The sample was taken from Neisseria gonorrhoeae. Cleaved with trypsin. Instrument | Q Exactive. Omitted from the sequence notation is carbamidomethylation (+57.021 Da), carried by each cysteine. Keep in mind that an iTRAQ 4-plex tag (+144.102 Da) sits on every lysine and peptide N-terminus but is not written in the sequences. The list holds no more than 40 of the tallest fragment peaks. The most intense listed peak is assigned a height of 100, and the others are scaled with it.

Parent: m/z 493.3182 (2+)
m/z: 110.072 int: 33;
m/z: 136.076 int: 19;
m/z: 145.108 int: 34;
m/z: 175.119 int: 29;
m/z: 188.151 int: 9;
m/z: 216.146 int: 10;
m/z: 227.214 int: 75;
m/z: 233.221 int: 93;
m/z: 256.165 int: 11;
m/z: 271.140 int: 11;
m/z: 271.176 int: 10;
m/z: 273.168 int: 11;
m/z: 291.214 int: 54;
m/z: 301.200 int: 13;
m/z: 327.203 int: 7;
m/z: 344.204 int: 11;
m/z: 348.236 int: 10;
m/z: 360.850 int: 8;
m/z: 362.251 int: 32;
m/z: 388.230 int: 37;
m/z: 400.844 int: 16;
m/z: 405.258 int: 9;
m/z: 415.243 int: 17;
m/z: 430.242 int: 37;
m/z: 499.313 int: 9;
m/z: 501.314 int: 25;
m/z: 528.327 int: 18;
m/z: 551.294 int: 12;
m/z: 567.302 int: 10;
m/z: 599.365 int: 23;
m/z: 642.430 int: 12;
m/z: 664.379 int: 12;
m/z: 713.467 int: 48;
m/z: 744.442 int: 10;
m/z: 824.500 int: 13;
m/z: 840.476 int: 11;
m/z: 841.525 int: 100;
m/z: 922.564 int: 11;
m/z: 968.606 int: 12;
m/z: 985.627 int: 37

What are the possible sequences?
{"QAAIAVLR": 0.99}

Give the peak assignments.
ion	m/z
y(1)+	175.119
y(6)+	642.430
y(7)+	713.467
b(1)+	273.168
b(2)+	344.204
b(3)+	415.243
b(4)+	528.327
b(5)+	599.365
y(2)-NH3+	271.176
p+	985.627
whole tag	145.108
Likely interfering peptide: ATALYSLNHAK, charge 3, m/z 492.95; its peaks: y(1)+ 291.214, y(2)+ 362.251, b(3)+ 388.230, y(3)+ 499.313, b(4)+ 501.314, b(5)+ 664.379